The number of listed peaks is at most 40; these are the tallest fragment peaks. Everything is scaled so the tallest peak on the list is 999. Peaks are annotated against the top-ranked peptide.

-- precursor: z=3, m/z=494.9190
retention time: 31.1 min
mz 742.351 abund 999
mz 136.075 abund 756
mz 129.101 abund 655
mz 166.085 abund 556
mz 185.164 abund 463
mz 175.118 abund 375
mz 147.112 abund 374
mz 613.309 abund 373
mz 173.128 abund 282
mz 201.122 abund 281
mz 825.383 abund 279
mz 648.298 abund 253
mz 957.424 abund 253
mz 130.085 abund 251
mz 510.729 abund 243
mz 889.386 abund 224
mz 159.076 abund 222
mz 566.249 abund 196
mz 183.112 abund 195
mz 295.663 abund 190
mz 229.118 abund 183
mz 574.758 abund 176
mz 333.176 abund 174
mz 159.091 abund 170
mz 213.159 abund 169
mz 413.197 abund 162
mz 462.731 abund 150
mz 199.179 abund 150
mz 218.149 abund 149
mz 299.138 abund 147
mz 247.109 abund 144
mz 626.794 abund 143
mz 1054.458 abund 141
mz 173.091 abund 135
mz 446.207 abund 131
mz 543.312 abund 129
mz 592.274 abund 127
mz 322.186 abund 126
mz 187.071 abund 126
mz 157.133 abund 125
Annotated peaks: 147.112 is y1, 957.424 is y8, 213.159 is b2, 129.101 is y1-H2O, 130.085 is y1-NH3, 825.383 is y7-NH3, 413.197 is y7-NH3^2+, 626.794 is y11-H2O^2+, 185.164 is a2
Proposed peptide: LVEALDDDHTNLK
Certainty: high
Other contenders: none
Modified residues: none; Molecular formula: C63H103N17O24; Theoretical neutral mass: 1481.7362 Da; Explained intensity: 26%; Bond coverage: 3 of 12; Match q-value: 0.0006; Precursor neutral mass: 1481.735 Da

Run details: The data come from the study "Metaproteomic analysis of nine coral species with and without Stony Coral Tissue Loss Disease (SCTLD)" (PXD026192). Recorded for this sample: organism: Dichocoenia stokesii; material: coral nubbin (tissue with skeleton). Proteolysis: trypsin. Which instrument? Orbitrap Fusion Lumos.